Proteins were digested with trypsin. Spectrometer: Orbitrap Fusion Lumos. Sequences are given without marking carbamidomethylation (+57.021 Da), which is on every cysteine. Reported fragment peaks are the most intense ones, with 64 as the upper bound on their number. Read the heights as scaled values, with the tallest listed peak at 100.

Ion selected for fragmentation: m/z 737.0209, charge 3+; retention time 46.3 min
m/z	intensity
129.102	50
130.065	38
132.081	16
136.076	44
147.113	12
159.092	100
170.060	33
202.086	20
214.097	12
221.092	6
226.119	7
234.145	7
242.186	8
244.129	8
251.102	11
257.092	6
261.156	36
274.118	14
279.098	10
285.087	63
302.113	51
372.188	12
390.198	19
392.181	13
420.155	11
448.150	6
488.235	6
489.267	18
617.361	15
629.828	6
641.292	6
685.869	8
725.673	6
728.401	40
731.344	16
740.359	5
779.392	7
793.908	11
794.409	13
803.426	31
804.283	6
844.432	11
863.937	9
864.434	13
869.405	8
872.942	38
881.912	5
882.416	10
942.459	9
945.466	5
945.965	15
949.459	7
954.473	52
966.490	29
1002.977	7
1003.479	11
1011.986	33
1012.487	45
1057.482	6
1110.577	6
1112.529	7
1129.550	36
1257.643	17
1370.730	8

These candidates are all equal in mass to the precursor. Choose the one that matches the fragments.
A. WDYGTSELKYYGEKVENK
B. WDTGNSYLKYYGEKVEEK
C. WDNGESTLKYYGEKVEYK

Selected: A, WDYGTSELKYYGEKVENK. Matched fragment ions of the b and y series: 17 for A, 4 for B and 4 for C.

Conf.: high
Peak assignments: 129.102: y1-H2O, 136.076: immonium Y, 147.113: y1, 159.092: immonium W, 221.092: YG internal, 242.186: LK internal, 244.129: y2-NH3, 251.102: DY-CO internal, 261.156: y2, 274.118: a2, 279.098: DY internal, 302.113: b2, 372.188: y3-H2O, 390.198: y3, 489.267: y4, 617.361: y5, 685.869: y11²⁺, 731.344: precursor-NH3³⁺, 793.908: y13²⁺, 794.409: y13²⁺ isotope, 803.426: y7, 844.432: y14²⁺, 863.937: y15-H2O²⁺, 864.434: y15-NH3²⁺, 872.942: y15²⁺, 945.466: y16-H2O²⁺, 945.965: y16-NH3²⁺, 949.459: y8-NH3, 954.473: y16²⁺, 966.490: y8, 1002.977: y17-H2O²⁺, 1003.479: y17-NH3²⁺, 1011.986: y17²⁺, 1012.487: y17²⁺ isotope, 1112.529: y9-NH3, 1129.550: y9, 1257.643: y10, 1370.730: y11